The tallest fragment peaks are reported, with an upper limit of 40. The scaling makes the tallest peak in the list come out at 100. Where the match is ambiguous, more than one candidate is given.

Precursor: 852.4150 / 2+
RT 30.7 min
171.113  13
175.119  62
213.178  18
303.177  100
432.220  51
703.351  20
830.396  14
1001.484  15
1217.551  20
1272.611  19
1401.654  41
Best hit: TPASLSSELDRDEQR
Certainty: fairly high
Lower-ranked matches: none found
Mods: none
Monoisotopic mass: 1702.8122 Da
Mass error: +1.9 ppm
Intensity explained: 92%
Backbone bonds with an ion: 4 of 14
Precursor neutral mass: 1702.815 Da
Fragment annotation: a2 at 171.11; y1 at 175.12; y2 at 303.18; y3 at 432.22; y5 at 703.35; b10 at 1001.48; y10-17 at 1217.55; b12 at 1272.61; b13 at 1401.65

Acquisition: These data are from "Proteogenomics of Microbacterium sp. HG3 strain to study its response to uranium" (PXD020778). Sample: Microbacterium sp. Recorded for this sample: strain: HG3. Digestion of the proteins employed trypsin. Measured on Q Exactive HF.